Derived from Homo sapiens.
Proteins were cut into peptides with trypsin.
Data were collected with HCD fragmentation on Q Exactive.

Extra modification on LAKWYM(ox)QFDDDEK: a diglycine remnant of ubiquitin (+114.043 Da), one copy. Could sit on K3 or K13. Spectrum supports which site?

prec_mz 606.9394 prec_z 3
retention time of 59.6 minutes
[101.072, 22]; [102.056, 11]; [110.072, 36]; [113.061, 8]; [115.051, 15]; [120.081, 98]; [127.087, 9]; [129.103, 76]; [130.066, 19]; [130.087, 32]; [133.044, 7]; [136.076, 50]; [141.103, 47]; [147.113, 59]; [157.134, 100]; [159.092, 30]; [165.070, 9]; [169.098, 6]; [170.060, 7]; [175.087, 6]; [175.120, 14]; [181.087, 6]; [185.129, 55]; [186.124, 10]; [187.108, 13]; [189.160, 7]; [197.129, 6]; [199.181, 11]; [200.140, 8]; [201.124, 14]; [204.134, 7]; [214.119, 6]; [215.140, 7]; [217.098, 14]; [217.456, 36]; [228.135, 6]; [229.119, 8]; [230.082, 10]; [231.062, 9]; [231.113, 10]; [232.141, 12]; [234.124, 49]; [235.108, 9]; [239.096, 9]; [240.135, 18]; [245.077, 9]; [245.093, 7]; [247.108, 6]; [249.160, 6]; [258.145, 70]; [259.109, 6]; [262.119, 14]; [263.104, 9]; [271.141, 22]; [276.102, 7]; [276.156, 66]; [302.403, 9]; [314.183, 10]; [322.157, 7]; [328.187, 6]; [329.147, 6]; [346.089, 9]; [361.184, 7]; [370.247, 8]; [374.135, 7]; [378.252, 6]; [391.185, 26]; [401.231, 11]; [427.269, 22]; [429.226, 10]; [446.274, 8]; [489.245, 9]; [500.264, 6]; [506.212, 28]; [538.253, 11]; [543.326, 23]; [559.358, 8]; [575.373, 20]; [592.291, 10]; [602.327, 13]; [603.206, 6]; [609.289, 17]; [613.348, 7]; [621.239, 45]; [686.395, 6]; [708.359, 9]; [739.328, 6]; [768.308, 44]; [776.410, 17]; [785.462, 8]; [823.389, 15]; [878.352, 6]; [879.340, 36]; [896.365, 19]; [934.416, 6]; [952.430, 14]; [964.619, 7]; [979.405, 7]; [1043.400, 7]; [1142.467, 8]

The modification is located at K3, i.e. LAK(gg)WYM(ox)QFDDDEK. Evidence: y1+ at 147.113, y2+ at 276.156 and y5+ at 621.239. Fits K3. Does not fit K13.

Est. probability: 99%
Peak annotations: immonium Q 101.072; immonium E 102.056; immonium F 120.081; y1-H2O+ 129.103; y1-NH3+ 130.087; immonium Y 136.076; y1+ 147.113; a2+ 157.134; immonium W 159.092; b2+ 185.129; DD internal 231.062; FD-CO internal 235.108; DE internal 245.077; y4-NH3++ 245.093; y2-H2O+ 258.145; FD internal 263.104; M(ox)Q internal 276.102; y2+ 276.156; AK(gg) internal 314.183; DDD internal 346.089; y3+ 391.185; K(gg)W-CO internal 401.231; b3+ 427.269; K(gg)W internal 429.226; AK(gg)W internal 500.264; y4+ 506.212; K(gg)WY internal 592.291; b4+ 613.348; y5+ 621.239; K(gg)WYM(ox) internal 739.328; y6+ 768.308; b5+ 776.410; y7-H2O+ 878.352; y7-NH3+ 879.340; y7+ 896.365; y8-CH4SO+ 979.405; y8+ 1043.400; y9-CH4SO+ 1142.467